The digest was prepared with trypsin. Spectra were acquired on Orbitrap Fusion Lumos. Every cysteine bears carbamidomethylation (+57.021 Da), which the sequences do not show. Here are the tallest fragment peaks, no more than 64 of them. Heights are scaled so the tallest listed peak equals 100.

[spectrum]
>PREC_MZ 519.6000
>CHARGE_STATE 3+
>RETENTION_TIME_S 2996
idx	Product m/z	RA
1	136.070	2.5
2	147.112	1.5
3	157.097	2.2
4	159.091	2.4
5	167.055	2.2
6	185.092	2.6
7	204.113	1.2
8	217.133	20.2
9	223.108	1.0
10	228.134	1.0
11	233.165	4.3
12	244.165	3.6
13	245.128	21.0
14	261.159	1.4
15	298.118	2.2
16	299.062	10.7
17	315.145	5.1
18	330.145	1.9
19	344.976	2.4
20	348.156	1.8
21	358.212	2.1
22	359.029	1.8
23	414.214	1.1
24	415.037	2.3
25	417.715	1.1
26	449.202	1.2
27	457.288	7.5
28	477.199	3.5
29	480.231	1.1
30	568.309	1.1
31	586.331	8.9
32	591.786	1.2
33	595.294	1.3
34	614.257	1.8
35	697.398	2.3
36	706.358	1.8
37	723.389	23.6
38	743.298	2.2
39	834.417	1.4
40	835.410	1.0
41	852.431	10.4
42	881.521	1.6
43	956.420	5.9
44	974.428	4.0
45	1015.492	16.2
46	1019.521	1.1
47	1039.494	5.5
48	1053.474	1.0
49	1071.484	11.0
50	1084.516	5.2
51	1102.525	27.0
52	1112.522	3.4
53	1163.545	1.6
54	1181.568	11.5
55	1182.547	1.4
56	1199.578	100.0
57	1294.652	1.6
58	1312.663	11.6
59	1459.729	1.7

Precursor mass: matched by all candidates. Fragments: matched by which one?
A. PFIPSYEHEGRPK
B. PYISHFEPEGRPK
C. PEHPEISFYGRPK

Selected: A, PFIPSYEHEGRPK. Compare the matched b and y ions: 13 for A, 5 for B and 4 for C.

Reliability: high
Fragment annotation: y1 at 147.112, int PS-CO at 157.097, int PS at 185.092, a2 at 217.133, int FI-CO at 233.165, y2 at 244.165, b2 at 245.128, int FI at 261.159, int PSY-H2O at 330.145, int PSY at 348.156, b3 at 358.212, y7-H2O 2+ at 417.715, y4 at 457.288, int PSYE at 477.199, int HEGR at 480.231, y5 at 586.331, int PSYEH at 614.257, y6-NH3 at 706.358, y6 at 723.389, int PSYEHE at 743.298, y7-NH3 at 835.410, y7 at 852.431, y8 at 1015.492, y9-H2O at 1084.516, y9 at 1102.525, y10-H2O at 1181.568, y10-NH3 at 1182.547, y10 at 1199.578, y11-H2O at 1294.652, y11 at 1312.663, y12 at 1459.729